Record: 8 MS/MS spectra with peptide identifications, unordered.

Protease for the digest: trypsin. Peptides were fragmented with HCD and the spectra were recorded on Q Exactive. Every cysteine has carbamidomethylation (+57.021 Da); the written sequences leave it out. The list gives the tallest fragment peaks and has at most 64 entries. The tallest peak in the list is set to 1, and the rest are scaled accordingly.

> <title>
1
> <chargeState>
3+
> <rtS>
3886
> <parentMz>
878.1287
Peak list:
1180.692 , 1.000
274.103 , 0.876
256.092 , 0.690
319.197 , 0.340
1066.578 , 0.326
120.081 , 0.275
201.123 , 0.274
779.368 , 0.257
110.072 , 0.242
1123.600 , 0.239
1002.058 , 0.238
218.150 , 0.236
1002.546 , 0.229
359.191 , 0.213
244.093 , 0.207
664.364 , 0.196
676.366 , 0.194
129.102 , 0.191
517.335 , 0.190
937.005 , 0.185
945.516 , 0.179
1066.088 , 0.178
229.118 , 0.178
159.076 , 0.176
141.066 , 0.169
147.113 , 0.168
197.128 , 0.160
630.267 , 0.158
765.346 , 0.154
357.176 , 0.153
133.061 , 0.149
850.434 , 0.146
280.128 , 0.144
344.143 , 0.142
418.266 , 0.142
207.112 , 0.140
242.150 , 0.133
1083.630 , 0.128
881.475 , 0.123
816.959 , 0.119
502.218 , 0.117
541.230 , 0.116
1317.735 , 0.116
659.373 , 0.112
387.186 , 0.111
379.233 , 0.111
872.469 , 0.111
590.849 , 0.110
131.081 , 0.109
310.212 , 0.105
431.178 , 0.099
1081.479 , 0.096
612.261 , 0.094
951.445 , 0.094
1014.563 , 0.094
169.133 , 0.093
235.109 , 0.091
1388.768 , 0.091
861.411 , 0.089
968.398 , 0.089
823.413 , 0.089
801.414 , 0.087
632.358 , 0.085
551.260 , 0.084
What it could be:
  ASDLDGALQEMLAHPGPALLDVVTAK [99%]
Explained intensity: 71%
Measured neutral mass: 2631.364 Da
Annotated peaks: imm. H = 110.072 | y1-H2O = 129.102 | a2 = 131.081 | b2-H2O = 141.066 | y1 = 147.113 | b2 = 159.076 | y2-NH3 = 201.123 | y2 = 218.150 | internal-DL = 229.118 | internal-LQ = 242.150 | internal-DGA = 244.093 | b3-H2O = 256.092 | b3 = 274.103 | y3 = 319.197 | internal-DLD = 344.143 | internal-LDGA = 357.176 | a4 = 359.191 | b4 = 387.186 | y4 = 418.266 | internal-SDLD = 431.178 | b5 = 502.218 | y5 = 517.335 | b6-H2O = 541.230 | y12++ = 590.849 | b7-H2O = 612.261 | b7 = 630.267 | y6 = 632.358 | y13++ = 659.373 | y16++ = 816.959 | y17-H2O++ = 872.469 | y17++ = 881.475 | y18-NH3++ = 937.005 | y18++ = 945.516 | y19++ = 1002.058 | y21++ = 1066.088 | y11 = 1083.630 | y22++ = 1123.600 | y12 = 1180.692 | y13 = 1317.735 | y14 = 1388.768

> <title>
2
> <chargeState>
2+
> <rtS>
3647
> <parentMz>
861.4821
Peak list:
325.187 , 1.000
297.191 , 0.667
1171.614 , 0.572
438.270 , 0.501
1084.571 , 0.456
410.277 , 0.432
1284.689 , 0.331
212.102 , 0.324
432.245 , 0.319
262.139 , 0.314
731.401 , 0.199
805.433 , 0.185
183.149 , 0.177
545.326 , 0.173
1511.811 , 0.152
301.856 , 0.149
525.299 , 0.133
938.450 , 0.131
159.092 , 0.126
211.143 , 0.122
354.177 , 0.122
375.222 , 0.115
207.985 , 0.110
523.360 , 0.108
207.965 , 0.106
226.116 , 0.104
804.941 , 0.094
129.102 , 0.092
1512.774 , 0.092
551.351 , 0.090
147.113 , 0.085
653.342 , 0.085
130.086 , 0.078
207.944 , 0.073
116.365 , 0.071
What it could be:
  LPGGIISPQQWLGIDK [99%]
Explained intensity: 88%
Measured neutral mass: 1720.950 Da
Annotated peaks: y1-H2O = 129.102 | y1-NH3 = 130.086 | y1 = 147.113 | imm. W = 159.092 | a2 = 183.149 | b2 = 211.143 | internal-PGG = 212.102 | internal-PQ = 226.116 | y2 = 262.139 | a4 = 297.191 | b4 = 325.187 | internal-PQQ = 354.177 | y3 = 375.222 | a5 = 410.277 | y4 = 432.245 | b5 = 438.270 | a6 = 523.360 | internal-PGGIIS = 525.299 | y5 = 545.326 | b6 = 551.351 | internal-PQQWL = 653.342 | y6 = 731.401 | y15++ = 804.941 | y9 = 1084.571 | y10 = 1171.614 | y11 = 1284.689 | y14 = 1511.811

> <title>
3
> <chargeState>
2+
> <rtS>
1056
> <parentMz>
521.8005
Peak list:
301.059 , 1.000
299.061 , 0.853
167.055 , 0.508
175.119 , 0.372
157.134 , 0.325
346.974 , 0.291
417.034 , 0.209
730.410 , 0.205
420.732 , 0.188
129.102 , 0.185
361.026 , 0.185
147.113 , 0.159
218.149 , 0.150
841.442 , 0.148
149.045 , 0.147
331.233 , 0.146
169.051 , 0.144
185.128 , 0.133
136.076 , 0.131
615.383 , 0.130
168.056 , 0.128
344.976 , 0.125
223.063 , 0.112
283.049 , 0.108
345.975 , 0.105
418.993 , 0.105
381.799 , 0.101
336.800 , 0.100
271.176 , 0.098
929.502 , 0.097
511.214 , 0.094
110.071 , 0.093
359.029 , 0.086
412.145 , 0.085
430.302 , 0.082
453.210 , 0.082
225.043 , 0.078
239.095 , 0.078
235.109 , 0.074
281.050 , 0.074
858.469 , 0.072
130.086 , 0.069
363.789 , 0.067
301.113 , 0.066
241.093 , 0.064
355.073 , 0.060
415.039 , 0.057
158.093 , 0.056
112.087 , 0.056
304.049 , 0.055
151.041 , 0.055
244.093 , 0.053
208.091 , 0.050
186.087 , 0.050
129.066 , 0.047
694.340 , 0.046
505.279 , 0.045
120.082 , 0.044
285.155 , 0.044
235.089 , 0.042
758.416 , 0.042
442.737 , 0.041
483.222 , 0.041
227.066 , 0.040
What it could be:
  LAQDGQVLAK [99%]
Explained intensity: 25%
Measured neutral mass: 1041.586 Da
Annotated peaks: y1-H2O = 129.102 | y1-NH3 = 130.086 | y1 = 147.113 | a2 = 157.134 | b2 = 185.128 | y2 = 218.149 | internal-GQV = 285.155 | internal-QDG = 301.113 | y3 = 331.233 | y8-H2O++ = 420.732 | y4 = 430.302 | y6 = 615.383 | y7 = 730.410 | y8-NH3 = 841.442 | y8 = 858.469 | y9 = 929.502

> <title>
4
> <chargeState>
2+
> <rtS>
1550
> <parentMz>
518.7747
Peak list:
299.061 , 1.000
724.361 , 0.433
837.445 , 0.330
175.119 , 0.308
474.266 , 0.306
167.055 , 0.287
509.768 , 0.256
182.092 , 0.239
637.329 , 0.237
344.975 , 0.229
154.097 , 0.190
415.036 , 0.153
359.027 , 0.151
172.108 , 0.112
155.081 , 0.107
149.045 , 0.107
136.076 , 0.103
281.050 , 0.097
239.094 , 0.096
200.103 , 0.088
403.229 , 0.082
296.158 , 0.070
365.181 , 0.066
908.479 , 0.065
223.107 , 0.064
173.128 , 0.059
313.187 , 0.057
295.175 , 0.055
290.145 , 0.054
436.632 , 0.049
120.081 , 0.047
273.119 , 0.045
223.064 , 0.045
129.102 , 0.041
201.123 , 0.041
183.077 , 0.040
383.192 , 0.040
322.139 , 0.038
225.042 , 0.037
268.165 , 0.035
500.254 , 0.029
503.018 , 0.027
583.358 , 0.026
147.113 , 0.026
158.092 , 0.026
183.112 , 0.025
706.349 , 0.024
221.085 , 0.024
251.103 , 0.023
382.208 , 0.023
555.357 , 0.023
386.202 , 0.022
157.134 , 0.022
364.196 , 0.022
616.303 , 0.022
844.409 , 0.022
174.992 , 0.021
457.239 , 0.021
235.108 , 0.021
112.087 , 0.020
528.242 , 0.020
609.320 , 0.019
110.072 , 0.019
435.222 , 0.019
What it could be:
  QALSYAIDR [99%]
Explained intensity: 53%
Measured neutral mass: 1035.535 Da
Annotated peaks: imm. R-NH3 = 112.087 | imm. Y = 136.076 | y1-NH3 = 158.092 | a2 = 172.108 | internal-LS-CO = 173.128 | y1 = 175.119 | b2-H2O = 182.092 | b2-NH3 = 183.077 | internal-LS-H2O = 183.112 | b2 = 200.103 | internal-LS = 201.123 | internal-SY-CO = 223.107 | internal-YA = 235.108 | internal-SY = 251.103 | y2-NH3 = 273.119 | y2 = 290.145 | b3-H2O = 295.175 | b3-NH3 = 296.158 | b3 = 313.187 | internal-SYA = 322.139 | b4-H2O = 382.208 | b4-NH3 = 383.192 | y3-NH3 = 386.202 | y3 = 403.229 | internal-ALSY = 435.222 | y4-NH3 = 457.239 | y4 = 474.266 | precursor-H2O++ = 509.768 | b6-H2O = 616.303 | y5 = 637.329 | y6-H2O = 706.349 | y6 = 724.361 | y7 = 837.445 | y8 = 908.479

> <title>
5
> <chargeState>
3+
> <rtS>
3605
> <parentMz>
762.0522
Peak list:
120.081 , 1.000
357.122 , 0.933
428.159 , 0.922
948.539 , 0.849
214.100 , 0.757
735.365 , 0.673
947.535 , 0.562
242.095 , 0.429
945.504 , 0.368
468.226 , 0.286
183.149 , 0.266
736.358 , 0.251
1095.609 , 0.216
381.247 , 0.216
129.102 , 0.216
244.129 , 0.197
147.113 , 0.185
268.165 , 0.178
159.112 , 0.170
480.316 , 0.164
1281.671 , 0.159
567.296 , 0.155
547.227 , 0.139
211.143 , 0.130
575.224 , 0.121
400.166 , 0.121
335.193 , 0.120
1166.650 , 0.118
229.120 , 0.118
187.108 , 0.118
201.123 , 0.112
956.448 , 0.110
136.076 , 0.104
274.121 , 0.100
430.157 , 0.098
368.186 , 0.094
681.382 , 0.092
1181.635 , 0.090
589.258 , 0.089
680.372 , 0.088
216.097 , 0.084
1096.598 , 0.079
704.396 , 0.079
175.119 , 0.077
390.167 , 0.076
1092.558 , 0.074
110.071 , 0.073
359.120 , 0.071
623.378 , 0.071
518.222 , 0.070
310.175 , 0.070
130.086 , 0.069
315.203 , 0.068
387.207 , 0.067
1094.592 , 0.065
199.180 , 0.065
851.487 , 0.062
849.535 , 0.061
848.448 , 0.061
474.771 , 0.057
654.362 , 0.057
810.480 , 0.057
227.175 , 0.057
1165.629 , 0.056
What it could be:
  AAMLQTGEATFAFPIPYEQAK [90%]
Explained intensity: 28%
Measured neutral mass: 2283.135 Da
Annotated peaks: imm. F = 120.081 | y1-H2O = 129.102 | y1-NH3 = 130.086 | imm. Y = 136.076 | y1 = 147.113 | y2-NH3 = 201.123 | y4-H2O++ = 229.120 | b3 = 274.121 | y6++ = 368.186 | b4 = 387.207 | internal-PYE = 390.167 | internal-PYEQ = 518.222 | internal-PYEQA = 589.258 | y6 = 735.365 | y7 = 848.448 | y8 = 945.504 | b10-H2O = 956.448 | y9 = 1092.558

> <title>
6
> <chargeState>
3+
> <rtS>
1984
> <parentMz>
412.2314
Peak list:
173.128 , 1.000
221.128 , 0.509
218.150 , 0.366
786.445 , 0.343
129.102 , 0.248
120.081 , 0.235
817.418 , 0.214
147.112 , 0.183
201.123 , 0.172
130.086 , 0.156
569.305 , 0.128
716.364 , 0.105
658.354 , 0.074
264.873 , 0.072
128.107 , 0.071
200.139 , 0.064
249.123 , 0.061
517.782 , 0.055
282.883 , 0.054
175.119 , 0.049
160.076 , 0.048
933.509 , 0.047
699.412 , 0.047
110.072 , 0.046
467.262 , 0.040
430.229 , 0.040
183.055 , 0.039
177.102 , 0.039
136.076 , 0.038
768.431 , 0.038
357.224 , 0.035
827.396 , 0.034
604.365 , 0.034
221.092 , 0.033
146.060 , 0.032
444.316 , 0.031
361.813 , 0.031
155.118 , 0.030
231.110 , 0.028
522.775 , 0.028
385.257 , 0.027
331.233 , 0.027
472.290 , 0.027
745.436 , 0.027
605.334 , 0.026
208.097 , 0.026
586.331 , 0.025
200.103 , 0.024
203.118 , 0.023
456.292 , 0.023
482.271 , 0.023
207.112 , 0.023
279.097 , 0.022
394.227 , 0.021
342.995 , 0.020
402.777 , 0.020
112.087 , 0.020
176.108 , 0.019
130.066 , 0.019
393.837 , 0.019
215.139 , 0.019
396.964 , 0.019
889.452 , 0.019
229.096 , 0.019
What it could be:
  SLTFSLRPDAK [99%]
Explained intensity: 71%
Measured neutral mass: 1233.672 Da
Annotated peaks: imm. R-NH3 = 112.087 | imm. F = 120.081 | y1-H2O = 129.102 | y1-NH3 = 130.086 | y1 = 147.112 | a2 = 173.128 | y2-H2O = 200.139 | b2 = 201.123 | internal-LT = 215.139 | y2 = 218.150 | internal-TF-CO = 221.128 | internal-TF = 249.123 | internal-SLR = 357.224 | b7-H2O++ = 394.227 | y4 = 430.229 | y8++ = 467.262 | internal-LRPD = 482.271 | y9++ = 517.782 | y5-NH3 = 569.305 | y5 = 586.331 | y6 = 699.412 | y7-H2O = 768.431 | y7 = 786.445 | y8 = 933.509

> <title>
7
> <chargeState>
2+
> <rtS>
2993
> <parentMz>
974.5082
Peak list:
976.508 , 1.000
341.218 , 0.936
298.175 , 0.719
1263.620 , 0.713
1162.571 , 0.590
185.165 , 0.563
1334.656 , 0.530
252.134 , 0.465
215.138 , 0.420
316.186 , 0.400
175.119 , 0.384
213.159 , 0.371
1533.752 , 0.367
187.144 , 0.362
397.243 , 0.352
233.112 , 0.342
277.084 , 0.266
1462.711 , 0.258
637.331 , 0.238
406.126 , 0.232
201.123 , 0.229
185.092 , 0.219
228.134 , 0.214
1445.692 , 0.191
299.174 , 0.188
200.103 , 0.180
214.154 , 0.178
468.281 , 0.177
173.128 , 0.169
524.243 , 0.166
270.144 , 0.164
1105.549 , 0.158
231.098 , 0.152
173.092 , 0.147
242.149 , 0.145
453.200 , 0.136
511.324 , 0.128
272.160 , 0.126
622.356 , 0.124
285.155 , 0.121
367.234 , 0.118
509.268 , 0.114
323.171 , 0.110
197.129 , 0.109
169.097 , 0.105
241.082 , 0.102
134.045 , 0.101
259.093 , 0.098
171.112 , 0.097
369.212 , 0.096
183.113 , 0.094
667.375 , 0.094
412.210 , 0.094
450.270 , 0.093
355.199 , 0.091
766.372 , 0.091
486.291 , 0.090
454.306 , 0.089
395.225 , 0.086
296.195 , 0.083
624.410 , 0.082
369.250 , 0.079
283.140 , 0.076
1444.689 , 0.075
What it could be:
  TLTVAQATGEPLELAYDR [99%]
Explained intensity: 56%
Measured neutral mass: 1947.002 Da
Annotated peaks: internal-VA = 171.112 | internal-AT = 173.092 | internal-TV-CO = 173.128 | y1 = 175.119 | internal-TV-H2O = 183.113 | a2 = 187.144 | b2-H2O = 197.129 | internal-AQ = 200.103 | internal-TV = 201.123 | b2 = 215.138 | internal-TVA = 272.160 | b3-H2O = 298.175 | b3 = 316.186 | b4-H2O = 397.243 | b5-H2O = 468.281 | b5 = 486.291 | y4 = 524.243 | y5 = 637.331 | b7-H2O = 667.375 | y6 = 766.372 | y8 = 976.508 | y9 = 1105.549 | y10 = 1162.571 | y11 = 1263.620 | y12 = 1334.656 | y13-NH3 = 1445.692 | y13 = 1462.711 | y14 = 1533.752

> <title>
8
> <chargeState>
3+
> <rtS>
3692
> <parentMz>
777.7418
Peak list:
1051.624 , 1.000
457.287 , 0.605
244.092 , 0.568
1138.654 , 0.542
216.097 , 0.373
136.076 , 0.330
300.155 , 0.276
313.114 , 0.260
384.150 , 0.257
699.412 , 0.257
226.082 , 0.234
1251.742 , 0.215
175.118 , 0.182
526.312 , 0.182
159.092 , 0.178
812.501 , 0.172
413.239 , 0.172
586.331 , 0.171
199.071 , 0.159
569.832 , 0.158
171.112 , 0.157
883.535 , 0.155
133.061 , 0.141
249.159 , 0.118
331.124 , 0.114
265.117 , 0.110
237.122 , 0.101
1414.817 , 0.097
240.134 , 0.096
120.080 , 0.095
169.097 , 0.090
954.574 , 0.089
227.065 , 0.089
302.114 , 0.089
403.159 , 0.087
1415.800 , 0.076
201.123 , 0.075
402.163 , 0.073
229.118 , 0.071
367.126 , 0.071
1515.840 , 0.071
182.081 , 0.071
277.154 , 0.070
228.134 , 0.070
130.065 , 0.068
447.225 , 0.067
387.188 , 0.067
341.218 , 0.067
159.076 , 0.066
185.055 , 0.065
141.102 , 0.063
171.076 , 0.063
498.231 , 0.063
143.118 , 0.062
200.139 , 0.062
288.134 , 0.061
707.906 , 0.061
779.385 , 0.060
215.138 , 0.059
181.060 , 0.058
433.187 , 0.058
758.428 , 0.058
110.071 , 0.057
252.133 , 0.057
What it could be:
  NESALDWTYLSPAALLEPGKR [99%]
Explained intensity: 81%
Measured neutral mass: 2330.204 Da
Annotated peaks: imm. Y = 136.076 | internal-PA-CO = 141.102 | internal-SA = 159.076 | imm. W = 159.092 | internal-PA = 169.097 | y1 = 175.118 | internal-LS = 201.123 | a2 = 216.097 | b2-H2O = 226.082 | b2-NH3 = 227.065 | internal-LD = 229.118 | internal-TY-CO = 237.122 | internal-PAA = 240.134 | b2 = 244.092 | internal-YL-CO = 249.159 | internal-TY = 265.117 | internal-YL = 277.154 | internal-WT = 288.134 | internal-ALD = 300.155 | internal-DW = 302.114 | b3-H2O = 313.114 | b3 = 331.124 | b4-H2O = 384.150 | internal-SALD = 387.188 | b4 = 402.163 | internal-DWT = 403.159 | y4 = 457.287 | y10++ = 526.312 | y11++ = 569.832 | y5 = 586.331 | y6 = 699.412 | y13++ = 707.906 | y14++ = 758.428 | y7 = 812.501 | y8 = 883.535 | y9 = 954.574 | y10 = 1051.624 | y11 = 1138.654 | y12 = 1251.742 | y13 = 1414.817 | y14 = 1515.840